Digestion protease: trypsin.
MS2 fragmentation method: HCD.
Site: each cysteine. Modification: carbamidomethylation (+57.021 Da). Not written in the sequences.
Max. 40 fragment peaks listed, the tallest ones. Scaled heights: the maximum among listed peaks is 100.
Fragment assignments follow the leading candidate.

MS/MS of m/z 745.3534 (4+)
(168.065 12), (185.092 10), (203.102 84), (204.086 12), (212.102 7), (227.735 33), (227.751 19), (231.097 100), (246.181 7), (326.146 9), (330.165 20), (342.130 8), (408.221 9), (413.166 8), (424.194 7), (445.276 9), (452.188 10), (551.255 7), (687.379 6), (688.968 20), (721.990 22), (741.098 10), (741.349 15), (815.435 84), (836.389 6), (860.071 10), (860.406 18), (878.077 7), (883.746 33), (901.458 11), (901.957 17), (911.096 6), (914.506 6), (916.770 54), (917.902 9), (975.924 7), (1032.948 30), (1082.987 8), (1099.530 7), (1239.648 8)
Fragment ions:
mz,ion
231.097,b2
815.435,y8
203.102,a2
916.770,y27^3
883.746,y26^3
1032.948,b20^2
721.990,b21^3
330.165,b3
688.968,b20^3
860.406,y25^3 M+1
741.349,precursor-17^4 M+1
741.098,precursor-17^4
860.071,y25^3
445.276,y4
326.146,PNN internal
408.221,y8^2
1239.648,y12
1099.530,y21^2
212.102,PN internal
246.181,y2
975.924,b19^2
914.506,y9
836.389,y24^3
687.379,y6
Top hit: TEVAAGDHPTDAEMKGEPNNVAGNQAQVK
Certainty: 90%
Lower-ranked matches: none close
PTMs: none | Elemental formula: C122H196N38O47S | Precursor mass error: +0.3 ppm | Measured neutral mass: 2977.384 Da